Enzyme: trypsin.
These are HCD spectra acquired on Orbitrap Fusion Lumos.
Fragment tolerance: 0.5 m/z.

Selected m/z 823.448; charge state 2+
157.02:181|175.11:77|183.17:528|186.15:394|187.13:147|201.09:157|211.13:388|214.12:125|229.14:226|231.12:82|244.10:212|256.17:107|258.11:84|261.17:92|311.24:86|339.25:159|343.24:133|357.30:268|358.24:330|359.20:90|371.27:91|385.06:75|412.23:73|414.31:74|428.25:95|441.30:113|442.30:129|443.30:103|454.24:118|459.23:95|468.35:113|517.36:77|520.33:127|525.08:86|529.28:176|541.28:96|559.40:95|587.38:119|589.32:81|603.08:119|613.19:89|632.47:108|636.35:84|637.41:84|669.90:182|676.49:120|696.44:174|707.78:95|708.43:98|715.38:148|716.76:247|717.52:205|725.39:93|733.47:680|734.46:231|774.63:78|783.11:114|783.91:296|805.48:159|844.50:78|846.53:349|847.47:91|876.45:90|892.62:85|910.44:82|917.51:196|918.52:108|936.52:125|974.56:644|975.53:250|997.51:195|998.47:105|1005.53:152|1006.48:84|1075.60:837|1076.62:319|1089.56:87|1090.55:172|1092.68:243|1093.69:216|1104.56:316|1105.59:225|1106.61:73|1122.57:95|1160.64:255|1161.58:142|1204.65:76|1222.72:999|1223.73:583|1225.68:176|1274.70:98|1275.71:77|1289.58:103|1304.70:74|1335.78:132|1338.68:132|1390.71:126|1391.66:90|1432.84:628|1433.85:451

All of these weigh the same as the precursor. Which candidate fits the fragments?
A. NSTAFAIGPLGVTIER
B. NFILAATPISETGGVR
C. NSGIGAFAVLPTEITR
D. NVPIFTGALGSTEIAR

Result: D, NVPIFTGALGSTEIAR. Count the b and y ions that match: 2 for A, 3 for B, 4 for C and 16 for D.

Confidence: confident, 99%
Annotation:
175.11: y1+
186.15: a2+
214.12: b2+
229.14: y2-NH3+
311.24: b3+
589.32: y5+
676.49: y6+
715.38: y7-H2O+
733.47: y7+
734.46: y7+ M+1
846.53: y8+
847.47: y8+ M+1
917.51: y9+
918.52: y9+ M+1
974.56: y10+
975.53: y10+ M+1
1075.60: y11+
1076.62: y11+ M+1
1204.65: y12-H2O+
1222.72: y12+
1223.73: y12+ M+1
1335.78: y13+
1432.84: y14+
1433.85: y14+ M+1